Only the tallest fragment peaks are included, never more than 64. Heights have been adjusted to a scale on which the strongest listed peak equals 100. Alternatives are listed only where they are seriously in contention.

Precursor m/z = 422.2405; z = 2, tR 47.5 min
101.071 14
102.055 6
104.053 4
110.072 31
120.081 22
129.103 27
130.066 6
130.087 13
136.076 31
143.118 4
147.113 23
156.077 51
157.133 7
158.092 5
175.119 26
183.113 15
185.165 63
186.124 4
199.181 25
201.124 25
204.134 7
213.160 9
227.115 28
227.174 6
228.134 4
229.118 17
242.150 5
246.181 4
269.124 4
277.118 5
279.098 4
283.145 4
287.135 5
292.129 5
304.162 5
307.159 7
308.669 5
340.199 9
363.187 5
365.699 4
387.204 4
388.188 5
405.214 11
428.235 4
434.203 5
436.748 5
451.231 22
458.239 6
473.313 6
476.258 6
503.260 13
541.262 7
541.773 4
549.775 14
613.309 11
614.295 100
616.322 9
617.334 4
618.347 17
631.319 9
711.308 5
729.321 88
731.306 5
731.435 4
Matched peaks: 156.08 = y1, 227.12 = y2, 340.20 = y3, 503.26 = y4, 631.32 = y5, 213.16 = b2, 614.30 = y5-17, 185.17 = a2, 405.21 = internal-IQY, 101.07 = imm. Q, 110.07 = imm. H, 136.08 = imm. Y
Peptide candidates: {"VIQYLAH": "98%"}
Modified residues: none; Calculated mass: 842.4650 Da

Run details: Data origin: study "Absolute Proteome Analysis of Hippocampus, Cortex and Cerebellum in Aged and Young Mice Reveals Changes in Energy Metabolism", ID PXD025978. Taxonomy: Mus musculus. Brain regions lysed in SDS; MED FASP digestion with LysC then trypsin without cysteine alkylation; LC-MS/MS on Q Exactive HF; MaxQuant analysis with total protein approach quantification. The peptides come from proteins digested with trypsin. Instrument: Q Exactive HF (fragmentation by HCD).